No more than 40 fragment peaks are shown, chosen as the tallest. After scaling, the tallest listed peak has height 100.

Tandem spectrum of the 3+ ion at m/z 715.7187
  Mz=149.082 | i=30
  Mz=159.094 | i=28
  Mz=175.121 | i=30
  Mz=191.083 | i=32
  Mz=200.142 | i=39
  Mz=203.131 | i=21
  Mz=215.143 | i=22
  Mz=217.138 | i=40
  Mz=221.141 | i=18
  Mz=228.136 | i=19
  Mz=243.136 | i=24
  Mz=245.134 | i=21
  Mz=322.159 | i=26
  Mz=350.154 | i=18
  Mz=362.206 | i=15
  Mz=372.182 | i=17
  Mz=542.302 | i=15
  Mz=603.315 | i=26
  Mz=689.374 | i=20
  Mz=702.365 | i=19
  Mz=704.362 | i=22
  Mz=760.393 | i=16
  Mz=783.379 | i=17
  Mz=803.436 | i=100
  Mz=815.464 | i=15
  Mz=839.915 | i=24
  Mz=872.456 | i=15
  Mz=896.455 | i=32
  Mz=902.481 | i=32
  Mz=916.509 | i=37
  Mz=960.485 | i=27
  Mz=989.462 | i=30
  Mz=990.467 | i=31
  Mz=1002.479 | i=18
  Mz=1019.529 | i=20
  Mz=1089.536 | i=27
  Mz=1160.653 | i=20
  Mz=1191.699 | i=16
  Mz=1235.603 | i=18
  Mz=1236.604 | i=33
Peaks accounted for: y7 at 803.436, y8 at 916.509, y5 at 603.315, b2 at 243.136, a2 at 215.143, y4 2+ at 245.134, y10 at 1160.653, y6 at 702.365, b3 at 372.182
First choice: LEELSLEGNPFLTVNDNLK, probability 0.90
Modifications: none | Monoisotopic mass: 2144.1001 Da | Error: +15.9 ppm | Intensity explained: 28% | Bond coverage: 8 of 18 | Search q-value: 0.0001 | Protein: Leucine-rich repeat and WD repeat-containing protein 1 (LRWD1, Q9UFC0) | Protein's organism: Homo sapiens | Stretches of unproven order: L1-E2, L4-N9, P10-F11, D16-K19

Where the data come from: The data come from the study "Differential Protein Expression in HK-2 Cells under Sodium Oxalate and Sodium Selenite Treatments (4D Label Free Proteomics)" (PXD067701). The sample under study is from Homo sapiens. Sample details: strain: HK-2; material: cells. Digestion: trypsin. The mass spectrometer used was Q Exactive, with HCD as the fragmentation method.